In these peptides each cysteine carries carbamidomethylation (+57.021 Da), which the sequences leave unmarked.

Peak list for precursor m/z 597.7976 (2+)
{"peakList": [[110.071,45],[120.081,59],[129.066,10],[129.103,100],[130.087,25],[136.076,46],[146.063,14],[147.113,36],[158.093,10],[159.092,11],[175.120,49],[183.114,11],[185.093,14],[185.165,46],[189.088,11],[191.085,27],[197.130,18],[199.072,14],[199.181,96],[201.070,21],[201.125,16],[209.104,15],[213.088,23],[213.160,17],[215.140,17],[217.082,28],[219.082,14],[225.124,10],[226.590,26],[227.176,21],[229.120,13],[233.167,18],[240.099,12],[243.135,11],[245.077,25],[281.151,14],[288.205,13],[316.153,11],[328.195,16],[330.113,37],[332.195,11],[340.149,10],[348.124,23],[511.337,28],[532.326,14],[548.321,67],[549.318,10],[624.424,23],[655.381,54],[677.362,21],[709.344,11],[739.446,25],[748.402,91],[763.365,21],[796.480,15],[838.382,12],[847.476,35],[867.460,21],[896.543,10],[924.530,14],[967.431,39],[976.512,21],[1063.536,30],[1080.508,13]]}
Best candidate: MSEVAEPYIR 99%
PTMs: none; Explained intensity: 32%; Bonds covered: 8 of 9; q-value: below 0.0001; Precursor neutral mass: 1193.581 Da; Residues the ladder does not order: P7-Y8
Fragment assignments: y6 (748.402); y4 (548.321); y1 (175.120); imm Y (136.076); b3-H2O (330.113); y7 (847.476); y9 (1063.536); a2 (191.085); b3 (348.124); y5 (677.362); y8 (976.512); b2-H2O (201.070); b2 (219.082); y2 (288.205); internal SEV (316.153); y1-NH3 (158.093)
Further peaks fit a co-eluting peptide: RLVAAIDGQPDPGGPTVK [z=3] - y1 (147.113); b5 (511.337); b6 (624.424); y7 (655.381); b7 (739.446); y9 (867.460); b9 (924.530)

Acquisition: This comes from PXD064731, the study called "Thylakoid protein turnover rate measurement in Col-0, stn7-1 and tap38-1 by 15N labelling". This one is from Arabidopsis thaliana. The protein sample was treated with trypsin for digestion. The instrument was Orbitrap Exploris 240, and the fragmentation method was HCD.